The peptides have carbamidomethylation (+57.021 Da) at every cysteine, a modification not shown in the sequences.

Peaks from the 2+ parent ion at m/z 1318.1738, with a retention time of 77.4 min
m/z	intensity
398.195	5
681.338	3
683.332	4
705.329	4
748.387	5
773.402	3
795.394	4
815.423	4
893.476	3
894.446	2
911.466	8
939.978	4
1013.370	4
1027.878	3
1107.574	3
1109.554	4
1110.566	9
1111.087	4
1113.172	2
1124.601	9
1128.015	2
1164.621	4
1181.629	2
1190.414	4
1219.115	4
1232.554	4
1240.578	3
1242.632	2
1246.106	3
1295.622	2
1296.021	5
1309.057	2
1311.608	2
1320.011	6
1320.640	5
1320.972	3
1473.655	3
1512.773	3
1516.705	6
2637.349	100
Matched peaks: 748.387 -> y7, 1109.554 -> y10 +PTY, 1240.578 -> y11 +M, 1110.566 -> y21^2+, 911.466 -> b9, 1124.601 -> b11 +NV, 1181.629 -> b12 +G, 795.394 -> b8-NH3, 893.476 -> b9-H2O, 894.446 -> b9-NH3, 1107.574 -> b11-NH3
Candidate: SITNPDALVNVGTLMPTYTGSLSQR
Assignment confidence: probable
Could also be: none
Chemical formula: C113H187N31O39S
Matched intensity: 20%
Cleavages seen: 7 of 24
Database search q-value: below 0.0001
Neutral mass: 2634.333 Da

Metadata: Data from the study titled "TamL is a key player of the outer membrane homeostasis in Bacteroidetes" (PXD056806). Taxonomy: Flavobacterium johnsoniae. Digested with trypsin. The instrument in this experiment was timsTOF Pro.